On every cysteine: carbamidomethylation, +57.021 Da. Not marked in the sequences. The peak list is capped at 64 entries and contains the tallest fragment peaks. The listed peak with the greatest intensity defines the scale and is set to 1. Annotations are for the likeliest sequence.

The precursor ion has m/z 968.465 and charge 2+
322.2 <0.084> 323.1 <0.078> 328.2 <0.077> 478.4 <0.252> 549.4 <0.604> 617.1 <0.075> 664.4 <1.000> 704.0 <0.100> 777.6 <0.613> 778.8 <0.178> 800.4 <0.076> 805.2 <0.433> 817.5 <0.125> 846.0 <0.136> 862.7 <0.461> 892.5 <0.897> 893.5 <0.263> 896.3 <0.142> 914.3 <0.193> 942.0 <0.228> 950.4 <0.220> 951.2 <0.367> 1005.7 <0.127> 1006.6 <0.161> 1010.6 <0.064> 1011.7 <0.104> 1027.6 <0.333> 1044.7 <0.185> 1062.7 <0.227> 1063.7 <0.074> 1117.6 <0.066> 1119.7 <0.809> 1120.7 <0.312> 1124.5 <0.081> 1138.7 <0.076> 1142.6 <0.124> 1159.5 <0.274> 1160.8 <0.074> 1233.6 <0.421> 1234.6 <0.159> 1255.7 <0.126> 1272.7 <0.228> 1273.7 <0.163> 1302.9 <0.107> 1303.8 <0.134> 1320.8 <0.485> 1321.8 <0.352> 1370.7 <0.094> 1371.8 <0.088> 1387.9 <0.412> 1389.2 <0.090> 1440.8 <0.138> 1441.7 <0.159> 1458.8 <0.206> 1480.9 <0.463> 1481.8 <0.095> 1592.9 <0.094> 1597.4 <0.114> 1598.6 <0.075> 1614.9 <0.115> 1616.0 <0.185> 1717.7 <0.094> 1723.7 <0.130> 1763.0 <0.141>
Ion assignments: {"y6": 664.4, "y8": 892.5, "y11": 1119.7, "y7": 777.6, "y5": 549.4, "y13": 1320.8, "y14": 1480.9, "y16^2": 862.7, "y15^2": 805.2, "y12": 1233.6, "b13": 1387.9, "y13 iso1": 1321.8, "b10-NH3": 1027.6, "y11 iso1": 1120.7, "b11": 1159.5, "y8 iso1": 893.5, "y4": 478.4, "b12": 1272.7, "y10": 1062.7, "b14": 1458.8, "b10": 1044.7, "y7 iso1": 778.8, "b12 iso1": 1273.7, "y12 iso1": 1234.6, "b14-NH3": 1441.7, "b14-H2O": 1440.8, "y13-NH3": 1303.8, "y16": 1723.7, "y9": 1005.7, "b12-NH3": 1255.7, "b7": 817.5, "b11-NH3": 1142.6, "b16": 1614.9, "y14 iso1": 1481.8, "b13-NH3": 1370.7, "b13-NH3 iso1": 1371.8, "y2": 322.2, "b3": 328.2, "b7-NH3": 800.4, "y10 iso1": 1063.7}
Proposed peptides:
* IVDQCSNGGLDLDAGVFR	0.99
Modifications: only the fixed ones | Calculated mass: 1934.9156 Da | Cleavages seen: 14 of 17 | Neutral mass: 1934.915 Da | Order not fixed by the main ion series: I1-V2, G15-V16, F17-R18

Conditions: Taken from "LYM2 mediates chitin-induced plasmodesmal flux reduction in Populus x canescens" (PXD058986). The material is from Populus tremula x Populus alba. Sample conditions: strain: INRA 717-1B4; material: leaf; extract: chitin bead affinity pull-down, SDS-PAGE gel slice in-gel tryptic digest. Enzyme: trypsin. Acquired on LTQ Orbitrap Velos. Fragments were measured at unit resolution, so match them within 0.5 m/z.